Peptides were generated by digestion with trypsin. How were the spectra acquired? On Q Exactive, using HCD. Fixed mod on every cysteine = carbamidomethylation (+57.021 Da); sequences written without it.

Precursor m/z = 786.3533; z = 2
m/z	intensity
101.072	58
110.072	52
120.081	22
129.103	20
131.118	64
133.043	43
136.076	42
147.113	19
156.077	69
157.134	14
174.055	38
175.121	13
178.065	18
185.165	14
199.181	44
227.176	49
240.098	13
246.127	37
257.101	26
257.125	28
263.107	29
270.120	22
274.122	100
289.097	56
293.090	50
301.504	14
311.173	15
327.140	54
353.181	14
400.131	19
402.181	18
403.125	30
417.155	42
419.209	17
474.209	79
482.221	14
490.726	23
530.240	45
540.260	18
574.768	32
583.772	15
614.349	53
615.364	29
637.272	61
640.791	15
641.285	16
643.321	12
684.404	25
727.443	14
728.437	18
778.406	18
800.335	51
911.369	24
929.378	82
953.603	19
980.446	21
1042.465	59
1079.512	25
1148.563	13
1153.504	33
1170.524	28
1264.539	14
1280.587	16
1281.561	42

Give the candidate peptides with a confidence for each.
- ICQQIEYYFGNH, probability 99%

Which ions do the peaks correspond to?
y1: 156.077
y2: 270.120
y3: 327.140
y4: 474.209
y5: 637.272
y6: 800.335
y7: 929.378
y8: 1042.465
y9: 1170.524
b2: 274.122
b3: 402.181
b4: 530.240
b5: 643.321
y7-H2O: 911.369
y9-NH3: 1153.504
y10-NH3: 1281.561
y10-H2O++: 640.791
y10-NH3++: 641.285
a2: 246.127
int QQ: 257.125
int CQ: 289.097
int CQQ: 417.155
immonium Q: 101.072
immonium H: 110.072
immonium F: 120.081
immonium C(cam): 133.043
immonium Y: 136.076

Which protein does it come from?
Sjogren syndrome antigen B (SSB, A0A8V0ZTE2, Gallus gallus), residues 17 to 28; number of other genes with the same peptide: 2.